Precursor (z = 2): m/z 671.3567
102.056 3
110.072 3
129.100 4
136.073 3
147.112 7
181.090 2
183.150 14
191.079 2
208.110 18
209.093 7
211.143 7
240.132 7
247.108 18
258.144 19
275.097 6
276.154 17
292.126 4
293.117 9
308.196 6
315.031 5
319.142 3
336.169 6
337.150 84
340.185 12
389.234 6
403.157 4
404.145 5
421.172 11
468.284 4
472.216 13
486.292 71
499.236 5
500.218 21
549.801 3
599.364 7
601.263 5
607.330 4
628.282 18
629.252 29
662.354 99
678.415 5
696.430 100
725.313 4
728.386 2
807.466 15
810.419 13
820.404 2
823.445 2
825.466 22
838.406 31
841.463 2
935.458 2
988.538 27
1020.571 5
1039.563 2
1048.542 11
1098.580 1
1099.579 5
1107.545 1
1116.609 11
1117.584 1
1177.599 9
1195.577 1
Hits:
1. QPQYEPLPIEK (0.99)
Mods: none | Chemical formula: C62H96N14O19 | Monoisotopic mass: 1340.6976 Da | Matched intensity: 86% | Measured neutral mass: 1340.699 Da | Order not shown by the fragments: P6-L7
Fragment assignments:
102.056 3 E immonium
110.072 3 n/a
129.100 4 n/a
136.073 3 Y immonium
147.112 7 y1
181.090 2 n/a
183.150 14 internal PL-CO
191.079 2 n/a
208.110 18 b2-H2O
209.093 7 b2-NH3
211.143 7 internal PL
240.132 7 n/a
247.108 18 n/a
258.144 19 y2-H2O
275.097 6 n/a
276.154 17 y2
292.126 4 internal QY
293.117 9 n/a
308.196 6 internal PLP
315.031 5 n/a
319.142 3 n/a
336.169 6 b3-H2O
337.150 84 b3-NH3
340.185 12 internal EPL
389.234 6 y3
403.157 4 internal QYE-H2O
404.145 5 n/a
421.172 11 internal QYE
468.284 4 y4-H2O
472.216 13 n/a
486.292 71 y4
499.236 5 b4-H2O
500.218 21 b4-NH3
549.801 3 y9-H2O 2+
599.364 7 n/a
601.263 5 n/a
607.330 4 y10 2+
628.282 18 b5-H2O
629.252 29 b5-NH3
662.354 99 prec-H2O 2+
678.415 5 y6-H2O
696.430 100 y6
725.313 4 b6-H2O
728.386 2 n/a
807.466 15 y7-H2O
810.419 13 n/a
820.404 2 n/a
823.445 2 n/a
825.466 22 y7
838.406 31 b7-H2O
841.463 2 n/a
935.458 2 b8-H2O
988.538 27 y8
1020.571 5 n/a
1039.563 2 n/a
1048.542 11 b9-H2O
1098.580 1 y9-H2O
1099.579 5 y9-NH3
1107.545 1 n/a
1116.609 11 y9
1117.584 1 n/a
1177.599 9 b10-H2O
1195.577 1 b10

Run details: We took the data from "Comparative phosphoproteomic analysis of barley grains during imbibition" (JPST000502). Sample details: organism: Hordeum vulgare; strain: Golden Promise; material: embryo; extract: phosphopeptide enrichment (HAMMOC, titania). Enzyme: trypsin. The measurements were made on TripleTOF 5600.